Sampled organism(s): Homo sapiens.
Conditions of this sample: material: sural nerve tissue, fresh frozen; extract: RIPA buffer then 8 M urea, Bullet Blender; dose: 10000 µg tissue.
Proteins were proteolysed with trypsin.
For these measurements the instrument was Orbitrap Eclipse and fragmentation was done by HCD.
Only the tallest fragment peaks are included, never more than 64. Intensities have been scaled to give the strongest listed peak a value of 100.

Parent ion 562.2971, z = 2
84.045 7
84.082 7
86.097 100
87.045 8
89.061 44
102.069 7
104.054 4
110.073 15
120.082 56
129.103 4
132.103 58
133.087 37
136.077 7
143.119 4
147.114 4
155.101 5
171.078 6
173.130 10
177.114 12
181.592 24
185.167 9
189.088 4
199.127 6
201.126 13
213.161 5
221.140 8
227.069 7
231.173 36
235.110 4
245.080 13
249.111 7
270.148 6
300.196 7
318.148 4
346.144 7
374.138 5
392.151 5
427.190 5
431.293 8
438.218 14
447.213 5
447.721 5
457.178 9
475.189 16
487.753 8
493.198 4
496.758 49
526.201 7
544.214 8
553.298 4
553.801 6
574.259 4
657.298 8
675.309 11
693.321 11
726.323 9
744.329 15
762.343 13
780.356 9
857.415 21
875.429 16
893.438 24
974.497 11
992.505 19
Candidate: EDFTSLSLVL (99%)
Formula: C51H82N10O18 | Theoretical neutral mass: 1122.5809 Da | Share of listed intensity explained: 54% | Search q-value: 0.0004 | Protein match: Vitamin D-binding protein (GC, P02774) | Location: 38-47 | Measured neutral mass: 1122.580 Da | Cleavage: one end was not made by the enzyme
Labelled peaks:
immonium E-H2O 84.045
immonium L/I 86.097
immonium F 120.082
y1 132.103
TS-H2O internal 171.078
SL-CO internal 173.130
TS internal 189.088
SL internal 201.126
y2-H2O 213.161
b2-H2O 227.069
y2 231.173
b2 245.080
SLV internal 300.196
b3-H2O 374.138
b3 392.151
y4 431.293
b4-H2O 475.189
b4 493.198
precursor-H2O++ 553.298
b6-H2O 675.309
b6 693.321
b7-H2O 762.343
b7 780.356
b8-H2O 875.429
b8 893.438
b9-H2O 974.497
b9 992.505